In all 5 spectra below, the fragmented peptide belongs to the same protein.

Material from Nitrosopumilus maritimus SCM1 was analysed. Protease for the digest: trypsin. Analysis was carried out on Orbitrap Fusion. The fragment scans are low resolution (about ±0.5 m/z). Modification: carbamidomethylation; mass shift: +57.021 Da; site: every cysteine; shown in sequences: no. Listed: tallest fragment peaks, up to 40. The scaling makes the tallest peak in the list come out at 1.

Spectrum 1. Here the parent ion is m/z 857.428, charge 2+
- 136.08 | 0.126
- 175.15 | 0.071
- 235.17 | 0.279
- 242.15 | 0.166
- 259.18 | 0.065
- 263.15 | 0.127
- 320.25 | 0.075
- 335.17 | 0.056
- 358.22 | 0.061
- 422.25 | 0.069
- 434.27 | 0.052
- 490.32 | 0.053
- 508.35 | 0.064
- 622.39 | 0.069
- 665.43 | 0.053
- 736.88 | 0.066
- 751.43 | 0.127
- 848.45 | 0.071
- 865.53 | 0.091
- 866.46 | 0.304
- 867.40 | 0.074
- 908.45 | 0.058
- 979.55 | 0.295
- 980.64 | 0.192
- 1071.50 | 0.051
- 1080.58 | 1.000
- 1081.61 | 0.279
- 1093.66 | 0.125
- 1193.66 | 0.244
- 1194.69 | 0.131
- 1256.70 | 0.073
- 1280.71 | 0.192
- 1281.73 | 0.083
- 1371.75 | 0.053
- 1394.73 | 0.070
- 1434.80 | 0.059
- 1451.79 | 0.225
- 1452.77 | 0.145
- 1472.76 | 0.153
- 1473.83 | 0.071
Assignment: VYGNSITLDENSFVR
ID confidence: secure
Peak assignments: y9 (1080.58), y7 (866.46), y8 (979.55), y9 isotope (1081.61), a2 (235.17), y10 (1193.66), y13 (1451.79), y8 isotope (980.64), y11 (1280.71), y13 isotope (1452.77), y10 isotope (1194.69), y6 (751.43), b2 (263.15), Imm-Y (136.08), y11 isotope (1281.73), b3 (320.25), y7 isotope (867.40), y1 (175.15), y12 (1394.73), y5 (622.39), y4 (508.35), y13-NH3 (1434.80), b4 (434.27)

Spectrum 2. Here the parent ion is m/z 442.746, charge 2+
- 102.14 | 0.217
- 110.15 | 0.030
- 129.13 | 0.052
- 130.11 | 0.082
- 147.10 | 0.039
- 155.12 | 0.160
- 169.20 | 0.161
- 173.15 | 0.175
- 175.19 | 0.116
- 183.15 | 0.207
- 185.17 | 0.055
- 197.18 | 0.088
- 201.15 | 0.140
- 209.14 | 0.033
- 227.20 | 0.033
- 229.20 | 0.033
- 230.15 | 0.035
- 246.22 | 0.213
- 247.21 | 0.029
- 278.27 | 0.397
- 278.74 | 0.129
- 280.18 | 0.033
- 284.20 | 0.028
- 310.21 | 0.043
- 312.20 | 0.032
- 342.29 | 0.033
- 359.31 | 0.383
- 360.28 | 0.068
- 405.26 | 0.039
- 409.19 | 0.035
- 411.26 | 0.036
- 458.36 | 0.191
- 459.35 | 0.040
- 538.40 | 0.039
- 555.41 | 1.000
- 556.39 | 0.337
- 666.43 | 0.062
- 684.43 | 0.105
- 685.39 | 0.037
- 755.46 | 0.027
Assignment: EAEPVIAR
ID confidence: secure
Peak assignments: y5 (555.41), y5^2+ (278.27), y3 (359.31), y5 isotope (556.39), a1 (102.14), y2 (246.22), b2-H2O (183.15), y4 (458.36), a2 (173.15), b2 (201.15), y1 (175.19), y6 (684.43), y3 isotope (360.28), y6-H2O (666.43), y4 isotope (459.35), y5-NH3 (538.40), y6 isotope (685.39), b4-H2O (409.19), y3-NH3 (342.29), y2-NH3 (229.20), b3-H2O (312.20), y7 (755.46)

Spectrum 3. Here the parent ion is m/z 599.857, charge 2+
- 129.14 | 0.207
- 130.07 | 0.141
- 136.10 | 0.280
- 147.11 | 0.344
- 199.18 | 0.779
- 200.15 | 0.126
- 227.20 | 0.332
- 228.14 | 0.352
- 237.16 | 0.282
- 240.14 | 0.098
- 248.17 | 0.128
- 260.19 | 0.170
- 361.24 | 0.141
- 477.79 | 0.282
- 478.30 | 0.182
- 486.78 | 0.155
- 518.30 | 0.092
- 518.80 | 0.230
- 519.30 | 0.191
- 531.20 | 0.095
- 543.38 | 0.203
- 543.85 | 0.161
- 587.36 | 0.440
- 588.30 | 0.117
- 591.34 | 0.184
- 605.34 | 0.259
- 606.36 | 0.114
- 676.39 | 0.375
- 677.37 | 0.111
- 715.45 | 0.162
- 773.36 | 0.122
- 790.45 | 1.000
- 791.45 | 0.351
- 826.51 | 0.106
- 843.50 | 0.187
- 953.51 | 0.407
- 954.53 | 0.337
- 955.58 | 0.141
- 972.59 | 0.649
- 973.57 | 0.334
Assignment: LIEQKPELTK
ID confidence: secure
Peak assignments: a2 (199.18), y8 (972.59), y5 (587.36), y1 (147.11), y8 isotope (973.57), b2 (227.20), y8-H2O^2+ (477.79), y1-H2O (129.14), y9^2+ (543.38), y7 (843.50), y6 (715.45), y8^2+ (486.78), y3 (361.24), y2 (248.17), y5 isotope (588.30), y7-NH3 (826.51)

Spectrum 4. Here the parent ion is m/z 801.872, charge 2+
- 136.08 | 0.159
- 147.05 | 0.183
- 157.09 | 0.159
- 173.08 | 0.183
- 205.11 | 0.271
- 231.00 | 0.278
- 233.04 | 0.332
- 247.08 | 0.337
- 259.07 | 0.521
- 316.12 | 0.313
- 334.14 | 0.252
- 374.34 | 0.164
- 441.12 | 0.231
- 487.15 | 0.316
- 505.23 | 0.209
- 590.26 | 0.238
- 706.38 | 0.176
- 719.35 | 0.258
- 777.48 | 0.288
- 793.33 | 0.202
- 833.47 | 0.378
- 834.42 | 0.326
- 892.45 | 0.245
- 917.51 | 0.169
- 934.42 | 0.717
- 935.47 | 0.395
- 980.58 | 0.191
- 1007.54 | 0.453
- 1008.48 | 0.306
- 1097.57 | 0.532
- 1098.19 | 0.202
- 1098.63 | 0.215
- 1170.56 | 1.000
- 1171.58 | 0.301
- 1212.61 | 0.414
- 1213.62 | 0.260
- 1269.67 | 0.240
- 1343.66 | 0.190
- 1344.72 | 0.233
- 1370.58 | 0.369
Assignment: TMTVYDDANSTASVK
ID confidence: secure
Peak assignments: y11 (1170.56), y10 (1007.54), y13 (1370.58), b2 (233.04), b3-H2O (316.12), y10 isotope (1008.48), y11 isotope (1171.58), y8 (777.48), a2 (205.11), b3 (334.14), y9 (892.45), y12 (1269.67), y5 (505.23), y1 (147.05), y7 (706.38), Imm-Y (136.08)

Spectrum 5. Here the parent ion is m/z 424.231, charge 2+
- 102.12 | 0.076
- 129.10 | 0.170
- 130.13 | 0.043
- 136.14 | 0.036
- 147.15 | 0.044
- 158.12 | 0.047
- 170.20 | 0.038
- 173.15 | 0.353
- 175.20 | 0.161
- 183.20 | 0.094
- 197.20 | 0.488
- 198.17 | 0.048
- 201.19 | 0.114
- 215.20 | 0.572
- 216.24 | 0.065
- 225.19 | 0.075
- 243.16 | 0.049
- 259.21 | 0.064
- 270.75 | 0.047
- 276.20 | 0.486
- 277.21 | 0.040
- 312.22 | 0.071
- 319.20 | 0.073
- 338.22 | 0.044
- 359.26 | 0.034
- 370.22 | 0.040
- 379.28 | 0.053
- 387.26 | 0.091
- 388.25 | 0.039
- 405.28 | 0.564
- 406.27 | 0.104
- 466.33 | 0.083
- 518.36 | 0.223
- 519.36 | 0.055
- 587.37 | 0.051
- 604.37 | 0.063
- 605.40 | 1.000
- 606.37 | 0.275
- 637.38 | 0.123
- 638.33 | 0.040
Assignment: EISLETR
ID confidence: secure
Peak assignments: y5 (605.40), a2 (215.20), y3 (405.28), y2 (276.20), y5 isotope (606.37), y4 (518.36), y1 (175.20), y3 isotope (406.27), y3-H2O (387.26), a1 (102.12), b2-H2O (225.19), b3-H2O (312.22), y2-NH3 (259.21), y4 isotope (519.36), y5-H2O (587.37), b2 (243.16), y1-NH3 (158.12)

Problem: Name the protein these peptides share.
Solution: Nucleic acid binding OB-fold tRNA/helicase-type (Nmar_0089, A9A128).

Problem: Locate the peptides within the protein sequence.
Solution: LIEQKPELTK (11-20), EISLETR (75-81), TMTVYDDANSTASVK (103-117), EAEPVIAR (282-289), VYGNSITLDENSFVR (338-352).

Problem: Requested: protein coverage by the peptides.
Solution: In residues: 55 of 466, or 12%.